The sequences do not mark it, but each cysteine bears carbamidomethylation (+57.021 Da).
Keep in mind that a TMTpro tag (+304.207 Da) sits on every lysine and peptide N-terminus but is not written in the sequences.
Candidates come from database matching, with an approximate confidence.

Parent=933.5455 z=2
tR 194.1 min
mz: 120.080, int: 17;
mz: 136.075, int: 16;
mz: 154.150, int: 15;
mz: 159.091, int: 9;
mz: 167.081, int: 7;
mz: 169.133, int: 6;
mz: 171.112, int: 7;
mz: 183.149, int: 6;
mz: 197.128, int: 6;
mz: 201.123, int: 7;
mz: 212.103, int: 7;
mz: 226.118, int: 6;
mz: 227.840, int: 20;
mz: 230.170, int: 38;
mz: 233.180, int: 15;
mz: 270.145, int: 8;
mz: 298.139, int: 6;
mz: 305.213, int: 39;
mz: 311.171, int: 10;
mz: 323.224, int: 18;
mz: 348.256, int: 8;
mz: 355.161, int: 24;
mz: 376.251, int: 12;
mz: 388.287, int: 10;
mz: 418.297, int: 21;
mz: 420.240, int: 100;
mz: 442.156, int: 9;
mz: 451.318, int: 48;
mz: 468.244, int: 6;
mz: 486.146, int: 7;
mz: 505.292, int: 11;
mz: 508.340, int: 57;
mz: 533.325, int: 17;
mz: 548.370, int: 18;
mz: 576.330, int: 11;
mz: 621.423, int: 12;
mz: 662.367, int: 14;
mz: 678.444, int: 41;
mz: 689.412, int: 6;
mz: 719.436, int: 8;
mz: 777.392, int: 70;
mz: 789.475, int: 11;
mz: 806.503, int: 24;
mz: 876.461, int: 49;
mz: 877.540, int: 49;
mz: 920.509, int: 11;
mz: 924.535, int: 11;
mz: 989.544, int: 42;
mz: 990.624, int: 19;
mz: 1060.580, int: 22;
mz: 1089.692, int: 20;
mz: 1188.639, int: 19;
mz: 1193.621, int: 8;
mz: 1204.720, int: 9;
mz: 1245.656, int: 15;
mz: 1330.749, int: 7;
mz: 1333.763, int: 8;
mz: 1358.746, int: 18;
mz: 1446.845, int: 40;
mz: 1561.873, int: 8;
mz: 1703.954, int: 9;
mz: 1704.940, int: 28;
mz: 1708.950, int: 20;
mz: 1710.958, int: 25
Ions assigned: b1+ = 420.240, b4+ = 777.392, y2+ = 508.340, b5+ = 876.461, y6+ = 877.540, y1+ = 451.318, b6+ = 989.544, y4+ = 678.444, y11+ = 1446.845, whole tag = 305.213, y5+ = 806.503, b7+ = 1060.580, y8+ = 1089.692, y7+ = 990.624, b8+ = 1188.639, b10+ = 1358.746, b2+ = 533.325, b9+ = 1245.656, b3+ = 662.367, y3+ = 621.423, y5-NH3+ = 789.475, p-H2O++ = 924.535, y9+ = 1204.720, y10+ = 1333.763, internal GI = 171.112, a10+ = 1330.749
Assignment: N(+0.98)IEDVIAQGIGK - 99%
Modifications: deamidation on N1
Monoisotopic mass: 1865.0755 Da
Precursor mass error: +0.5 ppm
Matched intensity: 62%
Cleavages seen: 11 of 11
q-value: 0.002
From protein: Large ribosomal subunit protein P2 (RPLP2, P05387)
Protein positions: 50-61
Species: Homo sapiens
Residues whose order the peaks leave open: none

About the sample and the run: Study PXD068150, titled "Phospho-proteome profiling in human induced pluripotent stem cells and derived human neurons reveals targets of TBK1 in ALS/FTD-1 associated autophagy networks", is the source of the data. The sample material stems from Homo sapiens. Conditions of this sample: method: TMTpro 18-plex, Orbitrap HCD MS2. Protein cleavage by trypsin. Fragmentation technique: HCD.